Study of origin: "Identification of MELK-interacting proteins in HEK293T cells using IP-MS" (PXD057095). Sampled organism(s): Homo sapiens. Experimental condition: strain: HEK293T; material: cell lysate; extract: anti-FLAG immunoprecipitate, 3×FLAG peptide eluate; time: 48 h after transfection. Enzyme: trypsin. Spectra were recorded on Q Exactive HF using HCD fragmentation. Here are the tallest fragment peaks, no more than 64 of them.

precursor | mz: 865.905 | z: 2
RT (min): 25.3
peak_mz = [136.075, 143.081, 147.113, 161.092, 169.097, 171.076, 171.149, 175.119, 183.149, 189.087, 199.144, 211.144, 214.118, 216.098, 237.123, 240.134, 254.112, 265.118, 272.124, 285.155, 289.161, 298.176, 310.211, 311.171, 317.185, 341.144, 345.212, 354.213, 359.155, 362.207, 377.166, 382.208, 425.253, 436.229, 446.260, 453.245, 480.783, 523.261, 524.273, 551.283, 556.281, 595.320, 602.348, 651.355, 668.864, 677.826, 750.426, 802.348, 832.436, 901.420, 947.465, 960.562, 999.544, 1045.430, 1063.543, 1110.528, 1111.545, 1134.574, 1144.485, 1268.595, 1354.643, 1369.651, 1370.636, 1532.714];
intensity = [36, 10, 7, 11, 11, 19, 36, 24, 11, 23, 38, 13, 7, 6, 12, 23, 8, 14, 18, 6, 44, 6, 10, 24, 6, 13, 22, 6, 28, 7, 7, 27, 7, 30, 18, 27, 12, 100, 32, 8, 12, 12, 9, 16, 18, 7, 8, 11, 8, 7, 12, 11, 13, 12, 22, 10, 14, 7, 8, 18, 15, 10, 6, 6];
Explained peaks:
1045.430  y8
1354.643  y11 +PIV
677.826  y11++
189.087  b2 +TS
377.166  b4 +TS
171.076  b2-H2O
272.124  b3-H2O
359.155  b4-H2O
161.092  a2
ID: TSTSPIVKSFNRNEC(triox) (prob. 25%); none of these (prob. 75%)
Observed mass: 1729.795 Da